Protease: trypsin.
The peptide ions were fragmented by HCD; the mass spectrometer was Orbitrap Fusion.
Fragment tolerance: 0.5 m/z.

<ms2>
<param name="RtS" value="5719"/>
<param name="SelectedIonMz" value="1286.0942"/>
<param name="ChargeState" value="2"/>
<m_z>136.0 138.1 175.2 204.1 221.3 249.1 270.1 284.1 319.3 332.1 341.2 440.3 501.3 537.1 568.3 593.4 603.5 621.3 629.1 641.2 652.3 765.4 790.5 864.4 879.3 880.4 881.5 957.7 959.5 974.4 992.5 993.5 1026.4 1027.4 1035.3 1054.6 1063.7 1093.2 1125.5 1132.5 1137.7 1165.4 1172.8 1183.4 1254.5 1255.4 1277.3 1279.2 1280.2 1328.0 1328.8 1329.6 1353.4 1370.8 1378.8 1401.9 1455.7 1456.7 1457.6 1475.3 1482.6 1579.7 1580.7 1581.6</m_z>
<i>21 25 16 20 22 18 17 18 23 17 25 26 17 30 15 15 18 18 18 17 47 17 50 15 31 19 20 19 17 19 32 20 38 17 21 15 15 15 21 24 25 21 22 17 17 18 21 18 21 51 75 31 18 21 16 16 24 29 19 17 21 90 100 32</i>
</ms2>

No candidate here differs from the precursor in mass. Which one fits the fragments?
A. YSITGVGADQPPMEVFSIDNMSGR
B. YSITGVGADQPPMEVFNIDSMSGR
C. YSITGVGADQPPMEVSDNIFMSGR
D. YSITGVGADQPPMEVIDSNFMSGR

Answer: B
b and y ions matched in the spectrum: 12 for A, 15 for B, 11 for C and 11 for D.

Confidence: 0.99
Labelled peaks:
m/z 175.2: y1
m/z 319.3: y3
m/z 537.1: y5
m/z 593.4: a6
m/z 621.3: b6
m/z 652.3: y6
m/z 765.4: y7
m/z 790.5: y14^2
m/z 864.4: b9
m/z 879.3: y8
m/z 880.4: y8 iso1
m/z 974.4: b10-H2O
m/z 992.5: b10
m/z 993.5: b10 iso1
m/z 1026.4: y9
m/z 1027.4: y9 iso1
m/z 1125.5: y10
m/z 1254.5: y11
m/z 1277.3: precursor-H2O^2
m/z 1482.6: y13
m/z 1579.7: y14
m/z 1580.7: y14 iso1